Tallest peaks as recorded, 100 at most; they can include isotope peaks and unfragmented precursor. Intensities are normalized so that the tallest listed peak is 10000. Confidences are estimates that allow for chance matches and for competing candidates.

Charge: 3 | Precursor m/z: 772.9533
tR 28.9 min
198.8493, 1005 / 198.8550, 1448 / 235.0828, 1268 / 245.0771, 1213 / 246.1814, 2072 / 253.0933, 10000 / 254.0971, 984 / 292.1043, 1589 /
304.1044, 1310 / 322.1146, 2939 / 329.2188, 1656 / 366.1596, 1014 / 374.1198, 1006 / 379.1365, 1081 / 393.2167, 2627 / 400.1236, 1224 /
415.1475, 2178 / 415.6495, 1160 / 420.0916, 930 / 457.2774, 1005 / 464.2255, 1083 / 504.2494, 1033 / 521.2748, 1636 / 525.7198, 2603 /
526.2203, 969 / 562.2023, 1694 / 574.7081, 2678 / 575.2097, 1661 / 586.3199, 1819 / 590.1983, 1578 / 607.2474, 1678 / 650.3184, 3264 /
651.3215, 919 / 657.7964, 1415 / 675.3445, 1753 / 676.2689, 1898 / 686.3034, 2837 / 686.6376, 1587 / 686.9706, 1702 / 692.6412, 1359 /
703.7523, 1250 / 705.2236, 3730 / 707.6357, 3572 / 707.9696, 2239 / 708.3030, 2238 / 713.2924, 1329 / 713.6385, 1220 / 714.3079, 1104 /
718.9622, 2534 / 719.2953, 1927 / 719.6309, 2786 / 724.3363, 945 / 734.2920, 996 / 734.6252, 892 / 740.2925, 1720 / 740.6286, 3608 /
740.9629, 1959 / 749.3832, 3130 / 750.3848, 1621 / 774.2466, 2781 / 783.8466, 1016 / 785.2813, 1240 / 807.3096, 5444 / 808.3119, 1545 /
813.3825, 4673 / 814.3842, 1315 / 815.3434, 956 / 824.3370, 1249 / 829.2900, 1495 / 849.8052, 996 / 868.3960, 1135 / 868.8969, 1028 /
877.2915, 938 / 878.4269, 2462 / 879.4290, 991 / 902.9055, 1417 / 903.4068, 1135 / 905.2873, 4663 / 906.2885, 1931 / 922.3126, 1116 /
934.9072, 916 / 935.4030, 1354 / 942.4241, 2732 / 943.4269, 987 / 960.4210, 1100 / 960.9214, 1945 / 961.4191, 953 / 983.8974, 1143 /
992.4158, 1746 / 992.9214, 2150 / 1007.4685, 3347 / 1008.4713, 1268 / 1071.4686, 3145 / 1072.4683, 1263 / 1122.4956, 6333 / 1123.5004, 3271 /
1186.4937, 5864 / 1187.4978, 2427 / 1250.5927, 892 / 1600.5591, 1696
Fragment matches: 235.08 -> b2-H2O, 245.08 -> DE internal, 246.18 -> y2, 253.09 -> b2, 254.10 -> b2 isotope, 322.11 -> b3-H3PO4, 329.22 -> y3-CH4SO, 374.12 -> DEE internal, 379.14 -> b4-H3PO4, 393.22 -> y3, 420.09 -> b3, 457.28 -> y4-CH4SO, 504.25 -> y4-NH3, 521.27 -> y4, 562.20 -> a5, 574.71 -> b10-H3PO4++, 575.21 -> b10-H3PO4++ isotope, 586.32 -> y5-CH4SO, 590.20 -> b5, 607.25 -> b6-H3PO4, 650.32 -> y5, 651.32 -> y5 isotope, 657.80 -> y10++, 703.75 -> b12-H3PO4++, 705.22 -> b6, 740.29 -> precursor-H3PO4+++, 740.63 -> precursor-H3PO4+++ isotope, 740.96 -> precursor-H3PO4+++ 2nd isotope, 749.38 -> y6-CH4SO, 750.38 -> y6-CH4SO isotope, 785.28 -> b13-H3PO4++, 813.38 -> y6, 814.38 -> y6 isotope, 815.34 -> y13-H3PO4++, 849.81 -> b14-H3PO4++, 878.43 -> y7-CH4SO, 879.43 -> y7-CH4SO isotope, 905.29 -> b8-H3PO4, 906.29 -> b8-H3PO4 isotope, 942.42 -> y7, 943.43 -> y7 isotope, 983.90 -> y16-H3PO4++, 1007.47 -> y8-CH4SO, 1008.47 -> y8-CH4SO isotope, 1071.47 -> y8, 1072.47 -> y8 isotope, 1122.50 -> y9-CH4SO, 1123.50 -> y9-CH4SO isotope, 1186.49 -> y9, 1187.50 -> y9 isotope, 1250.59 -> y10-CH4SO
Candidate sequences:
1) HDS(ph)GLDS(ph)MKDEEYEQM(ox)VK - 99%
Formula: C88H139N23O42P2S2
Monoisotopic mass: 2315.8365 Da
Precursor mass error: +0.7 ppm
Share of listed intensity explained: 59%
Backbone bonds with an ion: 13 of 17
Protein: NF-kappa-B inhibitor alpha (NFKBIA, P25963)
Position in protein: 30-47
Organism: Homo sapiens
Order not shown by the fragments: H1-D2, G4-L5, S7-M8, V17-K18

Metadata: The sample originates from Homo sapiens. Sample details: strain: U2OS; material: cells; genotype: stable HA-RelA expression; treatment: etoposide; dose: 50 µM; time: 60 min; medium: DMEM with 10% FBS; extract: anti-HA RelA immunoprecipitation, TiO2 phosphopeptide enrichment. The protein sample was treated with trypsin for digestion. Instrument = Q Exactive HF; fragmentation = HCD.